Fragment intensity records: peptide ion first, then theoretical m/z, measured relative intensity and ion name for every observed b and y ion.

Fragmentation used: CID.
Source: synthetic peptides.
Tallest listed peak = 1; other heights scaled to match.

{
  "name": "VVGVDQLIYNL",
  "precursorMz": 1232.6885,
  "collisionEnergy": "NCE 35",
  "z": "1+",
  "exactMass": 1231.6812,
  "data": {"824.488": [1.00, "b(8)+"], "987.551": [0.76, "b(9)+"], "1101.594": [0.67, "b(10)+"], "711.404": [0.34, "b(7)+"], "1034.552": [0.08, "y(9)+"], "470.261": [0.07, "b(5)+"], "598.320": [0.06, "b(6)+"], "763.435": [0.04, "y(6)+"], "635.376": [0.03, "y(5)+"], "355.234": [0.02, "b(4)+"], "878.462": [0.02, "y(7)+"], "409.208": [0.01, "y(3)+"]}
}

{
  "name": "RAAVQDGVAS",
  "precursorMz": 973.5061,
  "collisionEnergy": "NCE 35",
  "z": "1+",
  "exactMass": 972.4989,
  "data": {"641.337": [1.00, "b(6)+"], "868.464": [0.14, "b(9)+"], "526.310": [0.04, "b(5)+"], "698.358": [0.02, "b(7)+"], "797.426": [0.02, "b(8)+"]}
}

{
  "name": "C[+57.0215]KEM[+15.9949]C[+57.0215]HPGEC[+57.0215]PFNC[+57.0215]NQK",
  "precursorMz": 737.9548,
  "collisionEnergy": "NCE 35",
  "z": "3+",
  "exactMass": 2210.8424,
  "data": {"675.782": [1.00, "y(11)++"], "862.300": [0.30, "b(6)+"], "907.409": [0.30, "y(7)+"], "653.228": [0.19, "b(10)++"], "962.366": [0.18, "y(15)++"], "1067.440": [0.10, "y(8)+"], "701.754": [0.09, "b(11)++"], "897.844": [0.09, "y(14)++"], "573.212": [0.08, "b(9)++"], "663.288": [0.08, "y(5)+"], "454.208": [0.05, "y(7)++"], "549.245": [0.05, "y(4)+"], "775.288": [0.05, "b(12)++"], "824.327": [0.05, "y(13)++"], "1350.557": [0.05, "y(11)+"], "283.109": [0.04, "b(4)++"], "534.224": [0.04, "y(8)++"], "565.211": [0.04, "b(4)+"], "810.356": [0.04, "y(6)+"], "832.310": [0.04, "b(13)++"], "969.346": [0.04, "b(15)++"], "289.133": [0.03, "b(2)+"], "418.175": [0.03, "b(3)+"], "431.654": [0.03, "b(6)++"], "598.745": [0.03, "y(9)++"], "912.325": [0.03, "b(14)++"], "1033.376": [0.03, "b(16)++"], "1196.482": [0.03, "y(9)+"], "480.180": [0.02, "b(7)++"], "508.691": [0.02, "b(8)++"], "1016.375": [0.02, "b(8)+"], "1026.413": [0.02, "y(16)++"], "1253.504": [0.02, "y(10)+"], "275.171": [0.01, "y(2)+"], "389.214": [0.01, "y(3)+"], "725.242": [0.01, "b(5)+"]}
}

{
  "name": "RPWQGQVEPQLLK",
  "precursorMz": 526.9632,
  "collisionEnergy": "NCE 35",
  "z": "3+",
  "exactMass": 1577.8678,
  "data": {"491.249": [1.00, "b(8)++"], "426.727": [0.91, "b(7)++"], "598.392": [0.91, "y(5)+"], "377.193": [0.66, "b(6)++"], "826.503": [0.57, "y(7)+"], "727.435": [0.56, "y(6)+"], "663.364": [0.43, "y(11)++"], "254.161": [0.40, "b(2)+"], "506.295": [0.28, "y(9)++"], "753.379": [0.26, "b(6)+"], "413.755": [0.25, "y(7)++"], "716.888": [0.19, "b(12)++"], "477.785": [0.18, "y(8)++"], "299.700": [0.17, "y(5)++"], "660.346": [0.12, "b(11)++"], "568.299": [0.11, "b(4)+"], "852.448": [0.10, "b(7)+"], "440.240": [0.08, "b(3)+"], "260.197": [0.07, "y(2)+"], "284.653": [0.07, "b(4)++"], "364.221": [0.06, "y(6)++"], "373.281": [0.05, "y(3)+"], "625.320": [0.05, "b(5)+"], "313.164": [0.03, "b(5)++"], "570.325": [0.03, "y(10)++"], "603.804": [0.03, "b(10)++"], "954.562": [0.03, "y(8)+"], "981.490": [0.03, "b(8)+"], "1011.583": [0.03, "y(9)+"], "187.144": [0.01, "y(3)++"], "501.340": [0.01, "y(4)+"], "711.891": [0.01, "y(12)++"]}
}